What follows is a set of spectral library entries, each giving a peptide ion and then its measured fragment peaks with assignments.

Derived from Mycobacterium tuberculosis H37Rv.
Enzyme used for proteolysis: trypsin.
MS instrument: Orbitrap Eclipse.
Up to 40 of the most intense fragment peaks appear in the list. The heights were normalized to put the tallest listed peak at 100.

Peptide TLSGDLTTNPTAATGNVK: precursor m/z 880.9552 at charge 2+
110.071	9	?
171.078	8	?
175.119	18	?
181.661	21	?
185.165	9	?
187.144	78	a2
213.159	8	?
215.139	20	b2
216.098	12	int TN
260.088	20	int SGD
303.180	13	?
314.100	12	?
330.192	100	?
343.164	9	?
373.171	16	int LSGD
417.248	21	y4
438.200	9	?
456.212	19	b5-H2O
457.255	13	?
474.219	13	b5
518.294	29	y5
539.251	8	?
589.333	25	y6
660.370	15	y7
679.327	8	?
712.368	11	?
819.389	9	?
820.405	14	?
858.470	73	y9
890.435	19	?
972.511	17	y10
989.501	23	?
990.503	26	?
1002.492	10	?
1073.559	18	y11
1088.577	14	?
1089.576	18	?
1174.615	15	y12
1217.599	12	?
1332.653	8	?
Posterior probability: 99%

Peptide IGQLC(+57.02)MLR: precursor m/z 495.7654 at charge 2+
120.081	46	?
129.102	39	?
130.065	82	?
130.086	15	?
136.076	20	?
157.097	16	?
171.149	31	?
173.128	14	?
175.119	94	y1
185.165	16	?
199.180	17	?
212.021	18	?
213.087	14	?
306.169	26	?
318.109	14	?
322.189	16	?
330.191	53	?
399.573	14	?
485.309	20	?
485.808	42	?
508.253	23	?
516.297	18	?
549.826	20	?
550.329	39	?
564.312	14	?
579.276	33	y4
597.853	15	?
598.354	53	?
598.856	100	?
607.276	18	?
629.348	23	?
644.399	14	?
677.395	26	?
685.888	26	?
692.356	25	y5
731.403	24	?
791.399	20	?
792.423	53	?
820.419	16	y6
877.440	47	y7
Posterior probability: 99%

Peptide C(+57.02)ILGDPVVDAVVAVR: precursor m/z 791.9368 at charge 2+
120.081	11	?
136.076	24	?
155.081	13	?
175.119	24	y1
181.659	14	?
199.180	13	?
226.119	10	?
227.175	12	?
246.127	77	a2
274.122	33	b2
330.192	67	?
341.146	30	?
387.206	11	b3
440.215	17	?
457.253	15	?
511.335	18	?
575.315	10	?
614.401	11	y6
628.405	23	?
630.309	12	?
645.358	14	?
743.427	10	?
762.465	16	?
828.495	15	y8
873.473	10	?
925.526	22	?
930.503	37	?
996.595	11	?
1001.537	23	?
1015.539	28	?
1024.614	100	y10
1081.613	22	?
1126.575	10	?
1130.576	12	?
1139.644	18	y11
1143.602	17	?
1196.664	37	y12
1242.663	11	?
1309.745	26	y13
1514.694	11	?
Posterior probability: 99%

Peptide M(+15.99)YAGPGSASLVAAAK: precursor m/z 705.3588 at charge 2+
129.102	14	y1-H2O
136.075	11	Imm-Y
147.113	10	y1
175.119	11	?
181.667	11	?
184.071	20	?
218.150	11	y2
219.113	39	?
247.108	28	b2-CH4SO
283.111	100	a2
289.188	15	y3
300.136	10	?
311.107	74	b2
318.145	41	b3-CH4SO
330.192	39	?
360.225	24	y4
364.134	11	b3-H2O
375.166	9	b4-CH4SO
382.144	72	b3
459.294	17	y5
486.282	17	y11^2
495.259	8	?
538.229	9	?
594.322	10	?
612.335	8	?
636.836	9	?
641.333	8	?
651.348	8	?
659.411	20	y7
669.358	10	?
683.373	11	?
722.386	9	?
730.448	21	y8
740.397	9	?
811.432	13	?
817.482	13	y9
874.502	21	y10
971.554	65	y11
1028.575	89	y12
1099.612	49	y13
Posterior probability: 99%